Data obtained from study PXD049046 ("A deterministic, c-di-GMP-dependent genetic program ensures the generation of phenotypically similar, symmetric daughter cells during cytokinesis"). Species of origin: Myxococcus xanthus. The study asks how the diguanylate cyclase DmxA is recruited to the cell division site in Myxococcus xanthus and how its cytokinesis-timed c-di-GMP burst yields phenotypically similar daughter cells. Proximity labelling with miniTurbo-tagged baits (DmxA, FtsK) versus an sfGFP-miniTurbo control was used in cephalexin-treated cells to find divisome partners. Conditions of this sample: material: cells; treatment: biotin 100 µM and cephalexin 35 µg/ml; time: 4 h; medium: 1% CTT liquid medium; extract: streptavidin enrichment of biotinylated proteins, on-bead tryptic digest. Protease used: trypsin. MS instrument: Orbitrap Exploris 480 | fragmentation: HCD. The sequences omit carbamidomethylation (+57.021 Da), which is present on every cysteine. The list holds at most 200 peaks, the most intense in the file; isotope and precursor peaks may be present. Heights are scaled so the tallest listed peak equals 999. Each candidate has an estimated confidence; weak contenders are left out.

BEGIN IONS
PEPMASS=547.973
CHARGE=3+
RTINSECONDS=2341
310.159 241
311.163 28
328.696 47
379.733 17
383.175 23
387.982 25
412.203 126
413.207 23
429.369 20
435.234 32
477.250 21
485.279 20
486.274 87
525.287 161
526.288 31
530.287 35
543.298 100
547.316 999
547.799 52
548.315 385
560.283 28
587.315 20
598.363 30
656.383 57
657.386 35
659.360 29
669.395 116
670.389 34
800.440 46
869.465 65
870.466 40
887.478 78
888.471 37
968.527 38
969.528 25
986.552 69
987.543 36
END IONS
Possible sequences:
- KLNEIAMSVIGK[+226.0776]I (prob. 0.85)
- none of these (prob. 0.15)
Modifications: biotinylation on K12
Molecular formula: C73H128N18O20S2
Monoisotopic mass: 1640.8994 Da
Cleavages seen: 8 of 12
Source protein: Uncharacterized protein (BHS09_11790, A0A4Y6BMN2)
Location: 62-74
Protein's organism: Myxococcus xanthus
Residues the ladder does not order: K1-E4, K12-I13
Peak annotations: y4^2 = 328.696; GK[+226.0776] internal = 412.203; GK[+226.0776] internal M+1 = 413.207; b8-H2O^2 = 435.234; b4 = 485.279; y2 = 486.274; y3-H2O = 525.287; y3-H2O M+1 = 526.288; y3 = 543.298; b5 = 598.363; y4 = 656.383; y4 M+1 = 657.386; b6 = 669.395; b7 = 800.440; b8-H2O = 869.465; b8-H2O M+1 = 870.466; b8 = 887.478; b9-H2O = 968.527; b9-H2O M+1 = 969.528; b9 = 986.552